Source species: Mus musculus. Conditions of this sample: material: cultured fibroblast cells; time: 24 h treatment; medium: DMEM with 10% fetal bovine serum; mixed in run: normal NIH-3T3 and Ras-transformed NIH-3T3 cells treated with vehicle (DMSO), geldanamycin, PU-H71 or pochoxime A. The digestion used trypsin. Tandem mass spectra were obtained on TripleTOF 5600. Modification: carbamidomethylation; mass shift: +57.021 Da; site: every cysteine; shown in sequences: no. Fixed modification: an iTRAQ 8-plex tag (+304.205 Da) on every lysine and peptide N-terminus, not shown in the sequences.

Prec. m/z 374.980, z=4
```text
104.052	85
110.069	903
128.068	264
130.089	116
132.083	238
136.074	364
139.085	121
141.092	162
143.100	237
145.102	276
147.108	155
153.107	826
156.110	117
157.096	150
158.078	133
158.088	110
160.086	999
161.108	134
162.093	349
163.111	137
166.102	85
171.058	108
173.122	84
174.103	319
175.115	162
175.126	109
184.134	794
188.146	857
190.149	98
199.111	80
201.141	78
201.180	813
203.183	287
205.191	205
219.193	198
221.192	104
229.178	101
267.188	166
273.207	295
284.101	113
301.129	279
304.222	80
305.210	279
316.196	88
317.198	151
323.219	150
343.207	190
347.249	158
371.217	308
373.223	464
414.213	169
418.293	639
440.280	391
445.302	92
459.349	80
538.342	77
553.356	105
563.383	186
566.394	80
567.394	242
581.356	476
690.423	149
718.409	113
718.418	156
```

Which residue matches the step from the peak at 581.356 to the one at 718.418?
That is a gap of 137.062, so it matches histidine (H) (residue mass 137.059).

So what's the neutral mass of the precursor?
M = (m/z − 1.00728) × 4 = 1495.891 Da.

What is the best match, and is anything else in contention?
IYHLQSK (confidence 0.90)

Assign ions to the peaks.
110.069 H immonium | 136.074 Y immonium | 418.293 b1 | 538.342 y2 | 553.356 a2 | 581.356 b2 | 690.423 a3 | 718.418 b3

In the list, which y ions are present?
y2.

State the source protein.
Phosphatidylinositol transfer protein alpha isoform (Pitpna, P53810), residues 62 to 68.